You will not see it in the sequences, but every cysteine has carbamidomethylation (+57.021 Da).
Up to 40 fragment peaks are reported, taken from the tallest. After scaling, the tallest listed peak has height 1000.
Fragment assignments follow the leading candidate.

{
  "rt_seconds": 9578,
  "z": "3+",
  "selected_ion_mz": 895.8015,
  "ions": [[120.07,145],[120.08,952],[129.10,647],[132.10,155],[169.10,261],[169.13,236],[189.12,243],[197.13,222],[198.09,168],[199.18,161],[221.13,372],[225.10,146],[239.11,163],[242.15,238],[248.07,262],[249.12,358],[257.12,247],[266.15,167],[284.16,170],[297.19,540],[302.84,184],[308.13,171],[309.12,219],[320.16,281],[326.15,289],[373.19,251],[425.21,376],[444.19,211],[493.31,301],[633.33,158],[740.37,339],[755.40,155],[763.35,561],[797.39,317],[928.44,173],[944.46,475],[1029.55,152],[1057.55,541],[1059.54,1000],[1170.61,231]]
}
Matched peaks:
- 132.10: y1+
- 189.12: y2+
- 320.16: y3+
- 763.35: y7+
- 1059.54: y10+
- 425.21: b4+
- 797.39: b7+
- 944.46: b8+
- 1057.55: b9+
- 1170.61: b10+
- 1029.55: a9+
- 169.10: PA internal
- 169.13: PV-CO internal
- 197.13: PV internal
- 225.10: SH internal
- 242.15: IQ internal
- 248.07: SC internal
- 257.12: QQ internal
- 266.15: PVS-H2O internal
- 284.16: PVS internal
- 297.19: PAK internal
- 373.19: PFQ internal
- 444.19: PVSC internal
- 493.31: PAKPV internal
- 120.08: F immonium
Peptide: LSHSPFQFLIQQSLPAKPVSCMGL
Conf.: fairly confident
Modified residues: only the fixed ones; Molecular formula: C122H193N31O33S2; Precursor mass error: +0.3 ppm; Share of listed intensity explained: 70%; From protein: Dihydroorotate dehydrogenase (quinone) (pyrD, B4EVC3); Residues: 29-52; Taxon: Proteus mirabilis; Observed mass: 2684.383 Da; Specificity: one end was not made by the enzyme; Residues the ladder does not order: L1-S4, P5-Q7, Q11-L14, P15-K17, P18-C21

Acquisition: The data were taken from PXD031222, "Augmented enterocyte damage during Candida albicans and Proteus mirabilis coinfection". The study covers Candida albicans and Proteus mirabilis HI4320. The peptides result from digestion with trypsin. The data come from Q Exactive HF.